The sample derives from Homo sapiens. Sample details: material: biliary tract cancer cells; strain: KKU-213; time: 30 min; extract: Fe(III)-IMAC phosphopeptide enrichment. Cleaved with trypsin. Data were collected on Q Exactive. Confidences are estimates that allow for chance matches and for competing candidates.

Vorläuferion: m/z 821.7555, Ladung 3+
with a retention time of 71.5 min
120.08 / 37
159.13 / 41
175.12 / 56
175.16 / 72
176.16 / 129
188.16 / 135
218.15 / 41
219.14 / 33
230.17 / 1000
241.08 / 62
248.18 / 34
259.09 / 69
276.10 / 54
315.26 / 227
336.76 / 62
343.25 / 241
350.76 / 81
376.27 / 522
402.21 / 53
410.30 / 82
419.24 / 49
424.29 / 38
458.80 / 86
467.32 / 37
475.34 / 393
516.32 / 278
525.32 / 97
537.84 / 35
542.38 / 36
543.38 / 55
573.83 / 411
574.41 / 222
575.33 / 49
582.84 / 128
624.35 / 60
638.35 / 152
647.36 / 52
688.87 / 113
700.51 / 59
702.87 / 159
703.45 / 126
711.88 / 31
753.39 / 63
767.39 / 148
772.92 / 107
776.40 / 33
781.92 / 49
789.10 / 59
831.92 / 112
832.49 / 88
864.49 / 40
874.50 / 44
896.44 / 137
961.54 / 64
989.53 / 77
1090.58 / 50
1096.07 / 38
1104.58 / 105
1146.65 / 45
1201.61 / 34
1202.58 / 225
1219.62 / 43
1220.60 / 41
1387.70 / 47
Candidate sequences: {"(+229.16)-LK(+229.16)FS(+79.97)DDEEEEEVVK(+229.16)": "99%"}
Modified residues: a TMT 6/10/11-plex tag on the N-terminus, a TMT 6/10/11-plex tag on K2, phosphorylation on S4 and a TMT 6/10/11-plex tag on K14
Intensity explained: 67%
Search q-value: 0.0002
Protein match: Protein PRRC2B (PRRC2B, Q5JSZ5)
Species: Homo sapiens
Measured neutral mass: 2462.245 Da
Fragment matches:
- 230.17: cleaved tag
- 376.27: y1
- 573.83: b6-H3PO4^2+
- 475.34: y2
- 516.32: b5-H3PO4^2+
- 343.25: b1
- 315.26: a1
- 574.41: y3
- 702.87: b8-H3PO4^2+
- 638.35: b7-H3PO4^2+
- 767.39: b9-H3PO4^2+
- 896.44: b11-H3PO4^2+
- 703.45: y4
- 831.92: b10-H3PO4^2+
- 832.49: y5
- 458.80: b4-H3PO4^2+
- 350.76: b2^2+
- 259.09: int. EE
- 961.54: y6
- 241.08: int. EE-H2O
- 700.51: b2
- 789.10: precursor-H3PO4^3+
- 1090.58: y7
- 1146.65: b6-H3PO4
- 1219.62: y8
- 424.29: b3^2+
- 120.08: imm(F)
- 1201.61: y8-H2O